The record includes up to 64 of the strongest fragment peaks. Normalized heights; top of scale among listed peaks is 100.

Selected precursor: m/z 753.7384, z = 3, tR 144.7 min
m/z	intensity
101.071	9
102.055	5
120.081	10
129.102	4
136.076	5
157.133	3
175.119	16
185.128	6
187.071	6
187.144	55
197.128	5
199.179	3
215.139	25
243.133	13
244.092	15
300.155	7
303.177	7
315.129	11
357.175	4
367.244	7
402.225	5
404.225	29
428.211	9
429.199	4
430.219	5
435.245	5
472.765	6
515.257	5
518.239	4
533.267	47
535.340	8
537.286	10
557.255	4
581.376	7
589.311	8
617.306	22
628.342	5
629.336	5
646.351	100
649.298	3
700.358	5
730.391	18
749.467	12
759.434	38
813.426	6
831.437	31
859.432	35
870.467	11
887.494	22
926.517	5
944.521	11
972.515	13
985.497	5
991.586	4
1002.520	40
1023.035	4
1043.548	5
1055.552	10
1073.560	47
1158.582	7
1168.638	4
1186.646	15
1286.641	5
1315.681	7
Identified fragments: 175.119 (y1+ +R), 303.177 (y2+ +Q), 404.225 (y3+ +T), 533.267 (y4+ +E), 646.351 (y5+ +L), 759.434 (y6+ +I), 887.494 (y7+ +Q), 1002.520 (y8+ +D), 1315.681 (y11+ +ELA), 1023.035 (y17++), 215.139 (b2+ +TL), 581.376 (b5+ +PLR), 831.437 (b7+ +C[+47.9847]V), 944.521 (b8+ +L), 472.765 (b8++), 1073.560 (b9+ +E), 537.286 (b9++), 1186.646 (b10+ +L), 515.257 (y4-H2O+), 628.342 (y5-H2O+), 870.467 (y7-NH3+), 435.245 (y7-H2O++), 985.497 (y8-NH3+), 197.128 (b2-H2O+), 813.426 (b7-H2O+), 926.517 (b8-H2O+), 1055.552 (b9-H2O+), 1168.638 (b10-H2O+), 187.144 (a2+), 157.133 (LA-CO internal), 185.128 (LA internal), 187.071 (AD internal), 243.133 (LE internal), 244.092 (DQ internal), 300.155 (LAD internal), 315.129 (ADQ internal), 357.175 (DQI internal), 367.244 (PLR internal), 428.211 (LADQ internal), 429.199 (ELAD internal), 518.239 (PLRC[+47.9847] internal), 617.306 (PLRC[+47.9847]V internal), 730.391 (PLRC[+47.9847]VL internal), 101.071 (imm(Q)), 102.055 (imm(E))
What it could be:
1. TLPLRC[+47.9847]VLELADQILETQR (85%)
Mods: trioxidation on C6 | Mass error: -0.3 ppm | Matched intensity: 83% | Bond coverage: 14 of 18 | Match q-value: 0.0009 | From protein: Intercellular adhesion molecule 1 (Icam1, P13597) | Location: 287-305 | Stretches of unproven order: T1-L2, P3-R5, C6-V7

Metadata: Sample origin: Mus musculus. The sample: genotype: wild type; material: lung; extract: integral membrane fraction (carbonate-extracted); time: adult. Cleavage enzyme: trypsin.